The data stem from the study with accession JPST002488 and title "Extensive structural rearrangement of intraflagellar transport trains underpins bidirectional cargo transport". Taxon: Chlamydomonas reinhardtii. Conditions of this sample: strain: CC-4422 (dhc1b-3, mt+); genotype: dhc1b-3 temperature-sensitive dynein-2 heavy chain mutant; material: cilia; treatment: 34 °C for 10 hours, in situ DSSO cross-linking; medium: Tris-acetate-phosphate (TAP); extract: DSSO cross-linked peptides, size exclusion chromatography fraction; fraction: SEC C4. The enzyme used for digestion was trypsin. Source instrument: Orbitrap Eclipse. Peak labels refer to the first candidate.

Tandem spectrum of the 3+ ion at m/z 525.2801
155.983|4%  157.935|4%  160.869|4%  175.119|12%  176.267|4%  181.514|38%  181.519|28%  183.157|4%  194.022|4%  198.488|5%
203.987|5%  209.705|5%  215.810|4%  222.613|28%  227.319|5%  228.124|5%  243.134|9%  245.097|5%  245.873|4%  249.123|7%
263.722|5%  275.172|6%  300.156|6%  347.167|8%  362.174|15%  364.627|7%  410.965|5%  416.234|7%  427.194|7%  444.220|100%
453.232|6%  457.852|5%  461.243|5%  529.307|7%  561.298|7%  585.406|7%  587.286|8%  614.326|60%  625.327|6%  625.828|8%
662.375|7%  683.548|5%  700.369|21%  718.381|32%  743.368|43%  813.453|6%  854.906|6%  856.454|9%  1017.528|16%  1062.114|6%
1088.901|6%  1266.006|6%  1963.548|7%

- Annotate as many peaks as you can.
  - y1 +R, 175.119
- y3 +GD, 347.167
- y4 +P, 444.220
- y4(2+), 222.613
- y6 +GL, 614.326
- y7 +E, 743.368
- y8 +L, 856.454
- b3 +TM(+15.99)I, 362.174
- b4 +V, 461.243
- b7 +GSL, 718.381
- b10 +LEG, 1017.528
- y4-NH3, 427.194
- b6-H2O, 587.286
- b7-H2O, 700.369
- b8-H2O, 813.453
- internal-LE, 243.134
- internal-LEG, 300.156

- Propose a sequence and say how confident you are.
  TM(+15.99)IVGSLLEGLPGDR, 99%